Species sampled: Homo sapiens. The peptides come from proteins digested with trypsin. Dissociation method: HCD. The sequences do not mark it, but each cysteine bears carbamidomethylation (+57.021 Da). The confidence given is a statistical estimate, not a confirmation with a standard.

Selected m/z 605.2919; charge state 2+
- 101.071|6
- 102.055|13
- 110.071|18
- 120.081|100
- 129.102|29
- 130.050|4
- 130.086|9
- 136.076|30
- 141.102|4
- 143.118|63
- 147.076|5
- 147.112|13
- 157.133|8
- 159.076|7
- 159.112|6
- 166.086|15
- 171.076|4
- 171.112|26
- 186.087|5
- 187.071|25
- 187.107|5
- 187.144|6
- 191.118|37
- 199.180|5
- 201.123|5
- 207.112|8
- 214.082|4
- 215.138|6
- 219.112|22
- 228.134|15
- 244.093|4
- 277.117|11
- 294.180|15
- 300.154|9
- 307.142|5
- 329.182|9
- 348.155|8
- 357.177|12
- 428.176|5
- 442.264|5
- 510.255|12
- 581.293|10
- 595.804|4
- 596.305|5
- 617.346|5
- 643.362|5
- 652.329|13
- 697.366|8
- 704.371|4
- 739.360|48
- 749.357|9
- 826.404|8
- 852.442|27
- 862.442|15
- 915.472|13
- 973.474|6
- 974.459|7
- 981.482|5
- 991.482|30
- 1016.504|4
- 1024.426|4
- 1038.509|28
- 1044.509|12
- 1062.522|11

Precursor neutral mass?
Using (m/z − 1.00728) × 2, the mass is 1208.569 Da.

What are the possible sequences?
FAELRSPNEF
How sure: 0.90

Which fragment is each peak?
Imm-F = 120.081, a2 = 191.118, y8 = 991.482, b2 = 219.112, y1 = 166.086, y7 = 862.442, Imm-E = 102.055, b8 = 915.472, b9 = 1044.509, y9 = 1062.522, y2-18 = 277.117, y6 = 749.357, b3 = 348.155, y8-17 = 974.459, y8-18 = 973.474, b5 = 617.346, int(SPNE) = 428.176, b6 = 704.371

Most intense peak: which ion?
m/z: 120.081 | Ion: Imm-F | Description: the immonium ion of phenylalanine